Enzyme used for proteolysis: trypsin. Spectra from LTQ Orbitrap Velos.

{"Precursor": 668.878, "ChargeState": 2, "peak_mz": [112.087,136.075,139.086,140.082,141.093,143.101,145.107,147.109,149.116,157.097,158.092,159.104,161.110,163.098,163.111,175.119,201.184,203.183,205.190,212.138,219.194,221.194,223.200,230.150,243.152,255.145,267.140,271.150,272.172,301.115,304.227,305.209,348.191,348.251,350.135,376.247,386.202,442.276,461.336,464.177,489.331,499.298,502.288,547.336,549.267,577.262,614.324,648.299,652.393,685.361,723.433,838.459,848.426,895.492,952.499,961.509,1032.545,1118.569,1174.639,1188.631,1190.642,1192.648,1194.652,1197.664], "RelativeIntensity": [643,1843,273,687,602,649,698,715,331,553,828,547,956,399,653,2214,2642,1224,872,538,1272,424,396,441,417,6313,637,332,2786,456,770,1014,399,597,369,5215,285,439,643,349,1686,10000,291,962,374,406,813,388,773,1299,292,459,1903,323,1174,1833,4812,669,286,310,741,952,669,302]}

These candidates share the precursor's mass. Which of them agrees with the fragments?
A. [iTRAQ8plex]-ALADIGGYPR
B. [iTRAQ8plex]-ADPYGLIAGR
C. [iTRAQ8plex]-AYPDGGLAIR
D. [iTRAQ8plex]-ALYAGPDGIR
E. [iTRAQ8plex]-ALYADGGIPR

Option E: [iTRAQ8plex]-ALYADGGIPR.

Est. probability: 99%
Annotated peaks:
m/z 112.087: imm R-NH3
m/z 136.075: imm Y
m/z 158.092: y1-NH3
m/z 175.119: y1
m/z 255.145: y2-NH3
m/z 272.172: y2
m/z 301.115: internal ADGG
m/z 348.191: internal LYA
m/z 348.251: a1
m/z 350.135: internal YAD
m/z 376.247: b1
m/z 442.276: y4
m/z 461.336: a2
m/z 489.331: b2
m/z 499.298: y5
m/z 614.324: y6
m/z 652.393: b3
m/z 685.361: y7
m/z 723.433: b4
m/z 838.459: b5
m/z 848.426: y8
m/z 895.492: b6
m/z 952.499: b7
m/z 961.509: y9